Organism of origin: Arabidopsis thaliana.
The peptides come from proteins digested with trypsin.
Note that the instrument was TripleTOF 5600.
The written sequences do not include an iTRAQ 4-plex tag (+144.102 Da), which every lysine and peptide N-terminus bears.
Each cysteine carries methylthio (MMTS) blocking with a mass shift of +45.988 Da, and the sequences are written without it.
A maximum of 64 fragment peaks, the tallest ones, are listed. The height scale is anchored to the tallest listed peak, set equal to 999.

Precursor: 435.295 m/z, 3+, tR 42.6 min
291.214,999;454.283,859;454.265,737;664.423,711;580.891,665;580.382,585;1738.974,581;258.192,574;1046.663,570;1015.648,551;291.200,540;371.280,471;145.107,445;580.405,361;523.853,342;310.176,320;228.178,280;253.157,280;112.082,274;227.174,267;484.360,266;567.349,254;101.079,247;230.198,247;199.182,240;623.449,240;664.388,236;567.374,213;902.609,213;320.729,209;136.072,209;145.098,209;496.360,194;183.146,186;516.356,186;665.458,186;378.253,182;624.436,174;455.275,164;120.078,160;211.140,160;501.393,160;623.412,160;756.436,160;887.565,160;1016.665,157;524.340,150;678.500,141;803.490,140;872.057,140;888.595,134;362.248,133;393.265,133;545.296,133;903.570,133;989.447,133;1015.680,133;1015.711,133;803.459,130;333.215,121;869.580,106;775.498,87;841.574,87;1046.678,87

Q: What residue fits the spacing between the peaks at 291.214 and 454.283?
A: With a residue mass of 163.063, tyrosine (Y) matches the gap of 163.069.

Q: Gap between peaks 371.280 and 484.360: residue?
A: That is a gap of 113.080, so it matches leucine or isoleucine (L/I) (residue mass 113.084).

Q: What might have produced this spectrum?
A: LLLRPIYK (high, 99%)

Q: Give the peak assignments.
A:
ion	m/z
intact tag	145.107
a1	230.198
b1	258.192
y1	291.214
b4(2+)	320.729
b2	371.280
y2	454.283
b3	484.360
y7(2+)	523.853
y4	664.423
y5-NH3	803.490
y7	1046.678

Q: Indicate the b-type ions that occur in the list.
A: b1, b2, b3 and b4.

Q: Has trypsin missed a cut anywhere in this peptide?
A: No missed cleavages.

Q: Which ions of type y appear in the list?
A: y1, y2, y4 and y7.